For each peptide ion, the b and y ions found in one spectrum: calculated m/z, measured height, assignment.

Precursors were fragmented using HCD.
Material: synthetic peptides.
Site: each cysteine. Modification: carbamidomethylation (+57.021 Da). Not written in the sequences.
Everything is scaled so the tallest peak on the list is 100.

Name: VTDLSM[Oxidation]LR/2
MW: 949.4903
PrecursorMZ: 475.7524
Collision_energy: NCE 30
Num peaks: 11
175.119 16 y1
201.123 43 b2
288.203 5 y2
316.150 15 b3
318.181 2 y5(2+)
426.218 6 y7(2+)
435.238 7 y3
522.270 42 y4
635.354 35 y5
750.381 100 y6
851.429 52 y7

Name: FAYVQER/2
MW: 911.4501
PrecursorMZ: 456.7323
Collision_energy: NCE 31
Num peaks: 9
175.119 15 y1
219.113 21 b2
304.162 4 y2
347.680 2 y5(2+)
382.176 5 b3
432.220 32 y3
531.289 46 y4
694.352 100 y5
765.389 48 y6

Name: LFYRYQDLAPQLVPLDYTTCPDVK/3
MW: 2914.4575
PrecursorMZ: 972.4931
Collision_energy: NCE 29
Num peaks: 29
147.113 4 y1
246.181 8 y2
458.261 15 y4
493.740 2 b7(2+)
550.282 2 b8(2+)
580.324 2 b4
585.801 5 b9(2+)
618.292 9 y5
634.327 4 b10(2+)
654.811 19 y11(2+)
698.356 11 b11(2+)
719.339 9 y6
754.898 12 b12(2+)
820.387 10 y7
871.446 4 b6
873.443 4 y15(2+)
983.450 11 y8
986.473 18 b7
1098.477 14 y9
1099.557 19 b8
1170.594 100 b9
1211.561 6 y10
1308.614 99 y11
1395.706 11 b11
1407.682 7 y12
1508.790 6 b12
1520.766 4 y13
1607.858 15 b13
1745.878 1 y15

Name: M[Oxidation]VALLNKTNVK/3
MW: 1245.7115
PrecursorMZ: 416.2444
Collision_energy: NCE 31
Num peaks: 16
147.113 79 y1
246.181 25 y2
247.111 16 b2
295.187 13 y5(2+)
318.148 16 b3
352.208 29 y6(2+)
360.224 23 y3
408.751 46 y7(2+)
431.232 5 b4
461.272 100 y4
465.293 30 y8(2+)
500.811 42 y9(2+)
589.367 49 y5
703.410 73 y6
816.494 46 y7
929.578 5 y8

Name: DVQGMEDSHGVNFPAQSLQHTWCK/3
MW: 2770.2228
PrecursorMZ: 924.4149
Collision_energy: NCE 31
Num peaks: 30
147.113 27 y1
215.103 71 b2
307.143 68 y2
343.161 29 b3
400.183 51 b4
493.223 56 y3
530.256 6 y8(2+)
594.270 63 y4
678.330 59 y11(2+)
731.329 71 y5
751.864 19 y12(2+)
757.322 10 b14(2+)
808.886 8 y13(2+)
859.388 28 y6
955.460 15 y16(2+)
972.472 26 y7
998.976 16 y17(2+)
1059.504 51 y8
1121.011 10 y19(2+)
1155.474 13 b11
1186.531 22 y20(2+)
1187.563 31 y9
1215.042 58 y21(2+)
1258.600 25 y10
1269.516 33 b12
1355.652 100 y11
1416.585 39 b13
1513.638 6 b14
1616.764 20 y13
1772.854 7 y15

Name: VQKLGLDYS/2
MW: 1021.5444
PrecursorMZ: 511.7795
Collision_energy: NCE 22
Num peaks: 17
106.050 13 y1
228.134 87 b2
269.113 33 y2
356.229 7 b3
377.727 10 b7(2+)
384.140 7 y3
459.258 77 b8(2+)
462.245 27 y8(2+)
469.313 10 b4
526.335 3 b5
554.246 7 y5
639.419 13 b6
667.330 17 y6
754.446 30 b7
795.425 100 y7
917.509 10 b8
923.483 23 y8

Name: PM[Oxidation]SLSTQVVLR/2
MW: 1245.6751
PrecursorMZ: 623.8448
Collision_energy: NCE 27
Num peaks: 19
175.119 11 y1
245.095 69 b2
288.203 8 y2
332.127 18 b3
387.271 10 y3
445.212 13 b4
486.340 7 y4
532.244 4 b5
575.318 11 y10(2+)
614.398 9 y5
715.446 20 y6
761.350 2 b7
802.478 61 y7
860.418 3 b8
915.562 20 y8
959.487 3 b9
1002.594 100 y9
1072.571 2 b10
1149.630 13 y10